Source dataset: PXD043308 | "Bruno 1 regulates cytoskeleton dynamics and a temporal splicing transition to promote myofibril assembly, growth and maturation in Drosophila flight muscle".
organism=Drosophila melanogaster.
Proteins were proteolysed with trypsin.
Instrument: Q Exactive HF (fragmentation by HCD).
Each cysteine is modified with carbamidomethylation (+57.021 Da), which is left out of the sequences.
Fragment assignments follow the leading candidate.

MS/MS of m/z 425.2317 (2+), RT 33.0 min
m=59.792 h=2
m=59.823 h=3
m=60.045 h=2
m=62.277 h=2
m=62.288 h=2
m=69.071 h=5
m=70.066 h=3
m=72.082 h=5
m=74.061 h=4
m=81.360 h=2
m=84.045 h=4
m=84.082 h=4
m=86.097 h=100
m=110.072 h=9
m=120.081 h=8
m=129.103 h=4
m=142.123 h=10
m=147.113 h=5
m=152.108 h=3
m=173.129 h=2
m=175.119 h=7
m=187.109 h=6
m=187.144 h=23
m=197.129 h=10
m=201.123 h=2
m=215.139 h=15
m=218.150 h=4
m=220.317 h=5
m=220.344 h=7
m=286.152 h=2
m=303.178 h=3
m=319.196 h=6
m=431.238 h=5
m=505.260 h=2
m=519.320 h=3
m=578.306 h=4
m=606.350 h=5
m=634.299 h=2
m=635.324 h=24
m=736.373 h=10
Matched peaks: y1 (175.119) | y2 (303.178) | y3 (431.238) | y4 (578.306) | y5 (635.324) | y6 (736.373) | b2 (215.139) | y2-NH3 (286.152) | b2-H2O (197.129) | a2 (187.144) | immonium T (74.061) | immonium Q-NH3 (84.045) | immonium L/I (86.097) | immonium F (120.081)
Interpretation: ITGFQQR
Posterior probability: 99%
Elemental formula: C37H60N12O11
Calculated mass: 848.4505 Da
Mass error: -1.9 ppm
Intensity explained: 68%
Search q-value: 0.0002
Source protein: Larval serum protein 1 alpha chain (Lsp1alpha, P11995)
Protein positions: 423-429
Protein's organism: Drosophila melanogaster
Observed mass: 848.449 Da
Order not fixed by the main ion series: none